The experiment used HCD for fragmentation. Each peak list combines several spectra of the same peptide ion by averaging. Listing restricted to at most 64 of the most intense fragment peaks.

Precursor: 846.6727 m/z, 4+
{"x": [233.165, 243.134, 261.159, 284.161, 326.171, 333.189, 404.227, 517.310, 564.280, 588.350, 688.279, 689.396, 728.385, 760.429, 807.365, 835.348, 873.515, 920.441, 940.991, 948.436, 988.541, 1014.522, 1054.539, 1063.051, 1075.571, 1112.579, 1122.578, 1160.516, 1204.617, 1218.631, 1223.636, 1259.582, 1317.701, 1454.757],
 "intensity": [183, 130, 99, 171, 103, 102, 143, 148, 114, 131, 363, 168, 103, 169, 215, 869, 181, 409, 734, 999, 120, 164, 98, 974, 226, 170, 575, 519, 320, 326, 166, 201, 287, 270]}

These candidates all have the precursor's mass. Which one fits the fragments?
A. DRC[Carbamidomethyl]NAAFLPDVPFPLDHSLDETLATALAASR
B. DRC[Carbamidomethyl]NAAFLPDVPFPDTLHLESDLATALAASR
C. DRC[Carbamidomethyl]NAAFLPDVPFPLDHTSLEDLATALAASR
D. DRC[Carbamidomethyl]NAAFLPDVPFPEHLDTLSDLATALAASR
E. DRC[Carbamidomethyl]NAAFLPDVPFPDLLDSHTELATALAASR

B, sequence DRC[Carbamidomethyl]NAAFLPDVPFPDTLHLESDLATALAASR. Matched b and y fragment ions: 17 for A, 22 for B, 19 for C, 19 for D and 17 for E.

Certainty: near certain, 99%
Identified fragments: 233.165 [internal FL-CO]; 243.134 [internal LE]; 261.159 [internal FL]; 326.171 [internal LPD]; 333.189 [y3]; 404.227 [y4]; 517.310 [y5]; 564.280 [internal PDTLH]; 588.350 [y6]; 688.279 [b6]; 689.396 [y7]; 760.429 [y8]; 807.365 [a7]; 835.348 [b7]; 873.515 [y9]; 920.441 [a8]; 940.991 [y18++]; 948.436 [b8]; 988.541 [y10]; 1014.522 [y19++]; 1054.539 [y20-NH3++]; 1063.051 [y20++]; 1075.571 [y11]; 1112.579 [y21++]; 1160.516 [b10]; 1204.617 [y12]; 1218.631 [y23++]; 1259.582 [b11]; 1317.701 [y13]; 1454.757 [y14]